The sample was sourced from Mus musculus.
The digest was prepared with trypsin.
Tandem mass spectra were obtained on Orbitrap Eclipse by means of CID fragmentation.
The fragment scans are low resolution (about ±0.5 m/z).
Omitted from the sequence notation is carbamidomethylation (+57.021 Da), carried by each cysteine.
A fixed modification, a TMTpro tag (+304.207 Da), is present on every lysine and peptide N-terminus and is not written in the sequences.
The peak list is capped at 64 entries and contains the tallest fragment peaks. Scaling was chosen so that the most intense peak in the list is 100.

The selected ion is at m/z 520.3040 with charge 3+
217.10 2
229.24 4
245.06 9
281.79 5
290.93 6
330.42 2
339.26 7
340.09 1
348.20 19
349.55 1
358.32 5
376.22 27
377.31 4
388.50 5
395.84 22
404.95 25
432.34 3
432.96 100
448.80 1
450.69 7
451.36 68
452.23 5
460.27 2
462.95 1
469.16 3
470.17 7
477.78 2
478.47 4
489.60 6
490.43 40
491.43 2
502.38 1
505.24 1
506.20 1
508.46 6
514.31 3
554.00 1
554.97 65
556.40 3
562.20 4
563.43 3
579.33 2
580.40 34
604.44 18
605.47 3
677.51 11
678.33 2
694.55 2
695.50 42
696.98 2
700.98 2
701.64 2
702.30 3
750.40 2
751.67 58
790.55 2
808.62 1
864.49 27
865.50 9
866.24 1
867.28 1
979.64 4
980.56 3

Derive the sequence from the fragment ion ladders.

The precursor m/z of 520.3040 at charge 3+ translates to a neutral mass of 1557.890 Da.

y series from the C-terminal end, starting value H2O + H+ (19.018):
y1 451.36: +432.34 = K(+304.21)
y2 580.40: +129.04 = E
y3 695.50: +115.10 = D
Gap from the last y ion to MH+: 863.40 = residues left unassigned

In the b series, reading runs from the N-terminus and begins at a proton (1.007):
b 604.44: +603.43 = a gap that may be L/I + W, after taking off the terminal +304.21 (this step gives no order)
b 751.67: +147.23 = F
b 864.49: +112.82 = L/I
b 979.64: +115.15 = D
Step from the final b ion to the whole peptide (MH+ - H2O): 561.25 = a gap that may be E + K(+304.21) (this step gives no order)

From these steps alone: {603.43}FLDEK. L is written for L/I.

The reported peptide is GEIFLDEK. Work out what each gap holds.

603.43 = [+304.2071]-GEI (calculated 603.355)
The whole peptide comes to 1557.890 Da, against 1557.890 measured.

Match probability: 99%
Fragment assignments: 348.20 = y3^2; 376.22 = b4^2; 395.84 = y4-H2O^2; 404.95 = y4^2; 432.96 = b5^2; 451.36 = y1; 452.23 = y1+i; 478.47 = y5^2; 490.43 = b6^2; 554.97 = b7^2; 580.40 = y2; 604.44 = b3; 605.47 = b3+i; 677.51 = y3-H2O; 678.33 = y3-H2O+i; 695.50 = y3; 751.67 = b4; 864.49 = b5; 865.50 = b5+i; 979.64 = b6; 980.56 = b6+i